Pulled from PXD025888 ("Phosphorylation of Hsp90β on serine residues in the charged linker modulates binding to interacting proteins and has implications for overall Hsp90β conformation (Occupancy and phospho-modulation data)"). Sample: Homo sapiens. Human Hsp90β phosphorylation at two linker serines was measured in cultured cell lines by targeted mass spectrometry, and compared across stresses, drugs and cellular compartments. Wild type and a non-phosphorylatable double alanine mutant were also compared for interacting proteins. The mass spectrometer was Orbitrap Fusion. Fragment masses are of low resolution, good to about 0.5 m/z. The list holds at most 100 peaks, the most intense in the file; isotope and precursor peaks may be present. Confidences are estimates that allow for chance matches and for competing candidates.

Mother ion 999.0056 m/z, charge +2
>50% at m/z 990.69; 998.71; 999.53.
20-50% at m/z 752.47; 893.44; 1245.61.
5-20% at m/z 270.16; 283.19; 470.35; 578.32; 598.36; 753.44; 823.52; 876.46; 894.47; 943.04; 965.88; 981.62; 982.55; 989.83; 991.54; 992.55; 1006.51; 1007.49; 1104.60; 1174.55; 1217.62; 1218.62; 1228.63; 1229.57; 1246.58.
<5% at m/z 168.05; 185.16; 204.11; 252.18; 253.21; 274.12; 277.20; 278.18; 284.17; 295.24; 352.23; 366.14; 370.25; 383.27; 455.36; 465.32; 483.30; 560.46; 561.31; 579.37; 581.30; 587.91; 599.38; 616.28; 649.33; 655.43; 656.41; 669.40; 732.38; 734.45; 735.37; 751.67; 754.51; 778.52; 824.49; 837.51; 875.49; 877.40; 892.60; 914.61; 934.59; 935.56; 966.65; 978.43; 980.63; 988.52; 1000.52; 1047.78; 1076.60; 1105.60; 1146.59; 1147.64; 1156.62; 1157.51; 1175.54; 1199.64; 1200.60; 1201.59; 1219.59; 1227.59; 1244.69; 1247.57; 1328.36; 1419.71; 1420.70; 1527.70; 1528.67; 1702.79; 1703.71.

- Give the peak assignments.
  270.16: y2
383.27: y3
470.35: y4
598.36: y5
655.43: y6
752.47: y7
823.52: y8
894.47: y9
991.54: y10
1104.60: y11
1419.71: y14
1702.79: y17
295.24: b2
578.32: b5
649.33: b6
778.52: b7
893.44: b8
1006.51: b9
1174.55: b11
1245.61: b12
1527.70: b15
252.18: y2-H2O
253.21: y2-NH3
366.14: y3-NH3
581.30: y5-NH3
734.45: y7-H2O
277.20: b2-H2O
278.18: b2-NH3
561.31: b5-NH3
875.49: b8-H2O
988.52: b9-H2O
1156.62: b11-H2O
1157.51: b11-NH3
1227.59: b12-H2O
1228.63: b12-NH3
1146.59: a11
1217.62: a12
989.83: precursor-H2O 2+
579.37: b5 iso1
599.38: y5 iso1
656.41: y6 iso1
753.44: y7 iso1
824.49: y8 iso1
992.55: y10 iso1
1007.49: b9 iso1
1105.60: y11 iso1
1175.54: b11 iso1
1229.57: b12-NH3 iso1
1246.58: b12 iso1
1420.70: y14 iso1
1528.67: b15 iso1
1703.71: y17 iso1

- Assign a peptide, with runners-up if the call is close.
  #1 QR(+10)PADAEDLPAAPGQSIDK(+8) (prob. 99%)